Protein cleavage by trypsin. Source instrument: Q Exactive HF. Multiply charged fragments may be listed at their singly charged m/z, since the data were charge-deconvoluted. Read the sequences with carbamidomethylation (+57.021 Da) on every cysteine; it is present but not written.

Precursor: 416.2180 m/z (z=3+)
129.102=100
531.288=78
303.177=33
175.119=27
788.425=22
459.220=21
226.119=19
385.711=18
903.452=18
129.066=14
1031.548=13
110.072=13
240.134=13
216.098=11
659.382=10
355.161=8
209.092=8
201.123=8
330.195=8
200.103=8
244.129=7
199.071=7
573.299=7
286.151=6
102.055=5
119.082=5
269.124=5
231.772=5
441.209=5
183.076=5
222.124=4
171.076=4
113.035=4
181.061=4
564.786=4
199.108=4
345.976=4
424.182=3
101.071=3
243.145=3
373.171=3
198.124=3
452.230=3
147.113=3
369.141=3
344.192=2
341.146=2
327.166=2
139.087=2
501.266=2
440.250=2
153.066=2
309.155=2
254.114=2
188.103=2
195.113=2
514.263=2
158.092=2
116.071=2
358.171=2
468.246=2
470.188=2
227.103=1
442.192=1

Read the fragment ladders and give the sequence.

Precursor neutral mass is 1245.632 Da (m/z 416.2180, charge state 3+).

The y series is read from the C-terminus and starts from water plus a proton (19.018):
y1 175.119: +156.101 = R
y2 303.177: +128.058 = Q
y4 531.288: +228.111 = a gap that fits D + L/I, or E + V, or M + P (order open)
y5 659.382: +128.094 = K
y6 788.425: +129.043 = E
y7 903.452: +115.027 = D
y8 1031.548: +128.096 = K
End of the y ladder to MH+: 215.09 = a gap that fits N + T, or Q + S (order open)

Reading from the N-terminal end, the b series starts at a proton (1.007):
b2 216.098: +215.091 = a gap that fits N + T, or Q + S (order open)
b3 344.192: +128.094 = K
b4 459.220: +115.028 = D

Reading, N- to C-terminus: <gap 215.091>KDEK<gap 228.111>QR (unresolved stretches are given as masses).

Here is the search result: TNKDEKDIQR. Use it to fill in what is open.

215.091: TN, 215.091 by calculation
228.111: DI, 228.111 by calculation
Peptide mass: 1245.631 Da (calculated).

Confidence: near certain
Marked peaks:
531.29: y4
303.18: y2
175.12: y1
788.43: y6
459.22: b4
385.71: y6-H2O 2+
903.45: y7
1031.55: y8
216.10: b2
659.38: y5
355.16: KDE-H2O internal
330.20: y5 2+
244.13: KD internal
199.07: b2-NH3
573.30: y9 2+
286.15: y2-NH3
102.06: immonium E
441.21: b4-H2O
564.79: y9-NH3 2+
101.07: immonium Q
243.15: NK internal
373.17: KDE internal
452.23: y7 2+
344.19: b3
327.17: b3-NH3
501.27: KDEK internal
188.10: a2
514.26: y4-NH3
158.09: y1-NH3
358.17: NKD internal
442.19: b4-NH3